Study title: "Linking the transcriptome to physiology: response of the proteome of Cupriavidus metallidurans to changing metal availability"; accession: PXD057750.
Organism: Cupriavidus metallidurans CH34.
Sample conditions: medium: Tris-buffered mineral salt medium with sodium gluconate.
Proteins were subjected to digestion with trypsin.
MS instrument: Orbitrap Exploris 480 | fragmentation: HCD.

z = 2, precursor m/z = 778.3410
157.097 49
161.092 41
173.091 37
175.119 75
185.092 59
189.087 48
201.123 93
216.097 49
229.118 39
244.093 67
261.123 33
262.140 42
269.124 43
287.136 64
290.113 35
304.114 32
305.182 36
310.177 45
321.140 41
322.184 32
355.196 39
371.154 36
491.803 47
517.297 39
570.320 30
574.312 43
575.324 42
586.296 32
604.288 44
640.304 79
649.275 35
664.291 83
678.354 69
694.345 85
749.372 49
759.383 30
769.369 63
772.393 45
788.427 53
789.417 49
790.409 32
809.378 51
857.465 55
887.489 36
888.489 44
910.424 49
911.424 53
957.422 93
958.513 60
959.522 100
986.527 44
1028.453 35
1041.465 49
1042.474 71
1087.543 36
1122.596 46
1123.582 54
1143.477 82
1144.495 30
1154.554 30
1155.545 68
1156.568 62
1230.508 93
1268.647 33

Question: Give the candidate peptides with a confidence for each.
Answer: VEPSN[+0.9840]AGMEGFMSAK
Confidence in the match: near certain
Other contenders: n/a

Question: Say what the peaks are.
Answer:
201.12  a2
229.12  b2
244.09  internal N[+0.9840]AG
305.18  y3
371.15  internal PSN[+0.9840]A
640.30  y6
664.29  y13²⁺
769.37  y7
957.42  y9
1028.45  y10
1143.48  y11
1230.51  y12

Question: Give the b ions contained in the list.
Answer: b2.

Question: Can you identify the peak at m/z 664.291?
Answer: Assignment for m/z 664.291: y13²⁺, i.e. the last 13 residues (PSNAGMEGFMSAK), charge 2+.

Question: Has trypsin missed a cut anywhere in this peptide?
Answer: The peptide contains none.

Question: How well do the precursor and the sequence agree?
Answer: The theoretical m/z is 778.3420, which gives an error of -1.3 ppm.